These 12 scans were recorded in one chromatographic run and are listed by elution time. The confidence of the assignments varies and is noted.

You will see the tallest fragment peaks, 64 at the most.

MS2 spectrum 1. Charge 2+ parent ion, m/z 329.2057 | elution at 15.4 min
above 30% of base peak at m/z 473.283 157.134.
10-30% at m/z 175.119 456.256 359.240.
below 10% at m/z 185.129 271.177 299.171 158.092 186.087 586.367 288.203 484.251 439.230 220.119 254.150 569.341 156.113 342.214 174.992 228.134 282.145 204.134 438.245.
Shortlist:
1. ALVGAAR (confidence 50%)
2. ALGVAAR (confidence 5%)
The evidence is split between these peptides.
Annotated peaks (best match):
- 473.283: y5
- 157.134: a2
- 175.119: y1
- 456.256: y5-NH3
- 185.129: b2
- 299.171: VGAA internal
- 158.092: y1-NH3
- 586.367: y6
- 569.341: y6-NH3
- 228.134: VGA internal

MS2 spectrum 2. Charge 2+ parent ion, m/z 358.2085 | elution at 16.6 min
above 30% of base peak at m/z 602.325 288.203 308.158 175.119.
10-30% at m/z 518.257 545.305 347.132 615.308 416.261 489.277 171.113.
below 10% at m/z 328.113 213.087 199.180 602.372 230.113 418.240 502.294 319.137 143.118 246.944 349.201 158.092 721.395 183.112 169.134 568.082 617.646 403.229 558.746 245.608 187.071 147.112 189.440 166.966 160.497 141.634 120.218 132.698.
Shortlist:
1. LGAGELR (confidence 40%)
2. AVEGAIR (confidence 5%)
The evidence is split between these peptides.
Annotated peaks (best match):
- 602.325: y6
- 288.203: y2
- 175.119: y1
- 545.305: y5
- 171.113: b2
- 143.118: a2
- 349.201: precursor-H2O++
- 158.092: y1-NH3
- 187.071: GE internal

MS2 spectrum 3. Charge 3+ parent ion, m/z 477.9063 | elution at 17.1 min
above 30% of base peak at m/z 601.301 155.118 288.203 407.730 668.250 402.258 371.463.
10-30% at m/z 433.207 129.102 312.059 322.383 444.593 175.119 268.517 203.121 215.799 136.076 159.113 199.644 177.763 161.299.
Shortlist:
1. VMANSDTPVDARR (confidence 75%)
Annotated peaks:
- 601.301: y11++
- 407.730: y7++
- 402.258: y3
- 175.119: y1
- 203.121: a2

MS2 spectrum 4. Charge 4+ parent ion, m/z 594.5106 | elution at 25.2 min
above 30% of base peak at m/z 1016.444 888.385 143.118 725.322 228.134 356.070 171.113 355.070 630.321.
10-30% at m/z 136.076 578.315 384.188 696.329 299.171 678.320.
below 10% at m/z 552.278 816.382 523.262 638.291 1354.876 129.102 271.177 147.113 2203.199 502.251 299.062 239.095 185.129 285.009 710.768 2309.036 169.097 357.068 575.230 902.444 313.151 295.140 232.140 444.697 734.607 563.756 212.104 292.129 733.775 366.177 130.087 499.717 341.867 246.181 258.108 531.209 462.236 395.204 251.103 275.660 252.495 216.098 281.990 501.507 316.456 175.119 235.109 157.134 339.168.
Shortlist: unknown

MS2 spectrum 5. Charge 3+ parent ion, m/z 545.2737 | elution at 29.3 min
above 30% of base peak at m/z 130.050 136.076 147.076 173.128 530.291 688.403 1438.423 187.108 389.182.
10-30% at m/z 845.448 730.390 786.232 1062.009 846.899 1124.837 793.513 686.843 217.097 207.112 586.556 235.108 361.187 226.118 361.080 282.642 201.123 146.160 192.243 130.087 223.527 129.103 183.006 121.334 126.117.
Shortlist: no reliable match

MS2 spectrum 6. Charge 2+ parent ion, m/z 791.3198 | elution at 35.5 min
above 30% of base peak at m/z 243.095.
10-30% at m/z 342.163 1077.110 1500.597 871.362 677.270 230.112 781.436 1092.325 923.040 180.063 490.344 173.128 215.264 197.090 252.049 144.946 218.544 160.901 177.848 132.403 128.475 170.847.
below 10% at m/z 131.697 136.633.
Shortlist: none found

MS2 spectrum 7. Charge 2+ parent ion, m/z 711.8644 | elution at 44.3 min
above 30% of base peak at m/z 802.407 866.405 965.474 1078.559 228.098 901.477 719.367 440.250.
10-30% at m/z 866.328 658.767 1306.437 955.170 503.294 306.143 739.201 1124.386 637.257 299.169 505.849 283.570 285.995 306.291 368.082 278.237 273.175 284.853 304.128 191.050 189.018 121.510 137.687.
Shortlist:
1. ASSVLVM[Oxidation]TDSAGLR (confidence 90%)
Elemental formula: C58H103N17O22S | Theoretical neutral mass: 1421.7184 Da | Protein match: Transporter (THSYN_09655, A0A2K8U6G3)
Annotated peaks:
- 802.407: y8-CH4SO
- 866.405: y8
- 965.474: y9
- 1078.559: y10
- 228.098: b3-H2O
- 901.477: y9-CH4SO
- 719.367: y7
- 440.250: b5-H2O
- 503.294: y5

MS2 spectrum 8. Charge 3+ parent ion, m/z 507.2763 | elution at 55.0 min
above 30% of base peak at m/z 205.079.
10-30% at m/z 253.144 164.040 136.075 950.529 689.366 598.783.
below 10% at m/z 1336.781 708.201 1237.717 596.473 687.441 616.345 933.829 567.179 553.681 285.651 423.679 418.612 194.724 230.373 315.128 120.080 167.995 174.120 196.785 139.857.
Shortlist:
1. AAGAEGILEYELRK (confidence 60%)
Annotated peaks:
- 136.075: imm. Y
- 950.529: y7
- 689.366: y12++
- 616.345: y10-H2O++

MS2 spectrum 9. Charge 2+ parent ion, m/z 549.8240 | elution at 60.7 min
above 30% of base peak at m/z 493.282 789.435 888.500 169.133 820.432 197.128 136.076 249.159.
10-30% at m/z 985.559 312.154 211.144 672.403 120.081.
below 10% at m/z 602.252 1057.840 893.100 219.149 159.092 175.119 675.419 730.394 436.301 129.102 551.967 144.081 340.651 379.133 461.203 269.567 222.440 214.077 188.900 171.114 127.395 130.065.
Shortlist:
1. IPVDVVESLK (confidence 60%)
Annotated peaks:
- 493.282: y9++
- 789.435: y7
- 888.500: y8
- 169.133: PV-CO internal
- 197.128: PV internal
- 985.559: y9
- 312.154: PVD internal
- 211.144: b2
- 129.102: y1-H2O

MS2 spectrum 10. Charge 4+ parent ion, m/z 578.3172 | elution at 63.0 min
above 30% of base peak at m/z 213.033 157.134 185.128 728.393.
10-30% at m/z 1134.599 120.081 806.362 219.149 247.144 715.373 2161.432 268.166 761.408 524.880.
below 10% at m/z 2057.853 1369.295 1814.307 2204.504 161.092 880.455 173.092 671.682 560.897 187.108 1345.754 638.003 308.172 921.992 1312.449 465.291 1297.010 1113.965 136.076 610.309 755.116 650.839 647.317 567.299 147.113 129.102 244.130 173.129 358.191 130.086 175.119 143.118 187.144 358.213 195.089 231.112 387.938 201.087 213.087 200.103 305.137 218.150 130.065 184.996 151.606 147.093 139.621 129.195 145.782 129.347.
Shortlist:
1. LALTAAETGHLVFGTLHTTSAAK (confidence 90%)
Elemental formula: C103H168N28O32 | Theoretical neutral mass: 2309.2379 Da | Protein match: Twitching motility protein PilT (THSYN_20365, A0A2K8UBW8)
Annotated peaks:
- 157.134: a2
- 185.128: b2
- 120.081: imm. F
- 715.373: y7
- 761.408: y15-H2O++
- 671.682: y20+++
- 1345.754: y13
- 638.003: y19+++
- 308.172: GHL internal
- 567.299: y11++
- 147.113: y1
- 129.102: y1-H2O
- 244.130: TAA internal
- 358.191: y7++
- 130.086: y1-NH3
- 358.213: y4-H2O
- 218.150: y2

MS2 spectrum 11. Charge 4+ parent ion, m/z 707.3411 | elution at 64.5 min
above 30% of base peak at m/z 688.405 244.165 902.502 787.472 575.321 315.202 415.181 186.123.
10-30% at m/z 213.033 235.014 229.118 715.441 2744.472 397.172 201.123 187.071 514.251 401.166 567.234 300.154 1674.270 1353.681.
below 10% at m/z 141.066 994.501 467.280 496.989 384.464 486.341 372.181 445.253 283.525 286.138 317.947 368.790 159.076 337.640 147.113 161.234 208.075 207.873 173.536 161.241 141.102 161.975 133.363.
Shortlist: unassigned

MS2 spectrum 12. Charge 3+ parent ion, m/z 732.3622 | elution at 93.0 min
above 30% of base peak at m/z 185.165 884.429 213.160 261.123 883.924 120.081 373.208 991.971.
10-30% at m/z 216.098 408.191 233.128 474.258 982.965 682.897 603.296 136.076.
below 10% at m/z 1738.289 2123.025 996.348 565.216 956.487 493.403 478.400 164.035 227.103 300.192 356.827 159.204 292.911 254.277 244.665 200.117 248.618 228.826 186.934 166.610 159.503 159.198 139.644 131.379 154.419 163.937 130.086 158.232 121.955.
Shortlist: none found

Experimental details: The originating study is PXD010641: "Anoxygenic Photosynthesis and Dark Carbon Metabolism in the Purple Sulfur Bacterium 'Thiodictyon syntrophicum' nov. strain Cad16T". The origin of the sample is Candidatus Thiodictyon syntrophicum str. Cad16. Recorded for this sample: strain: Cad16T; genome: GCA_002813775.1; material: cells from in situ dialysis bag culture; medium: autotrophic Pfennig's medium II; setting: Lake Cadagno chemocline, in situ. The digest was prepared with trypsin. The instrument was Q Exactive, and the fragmentation method was HCD.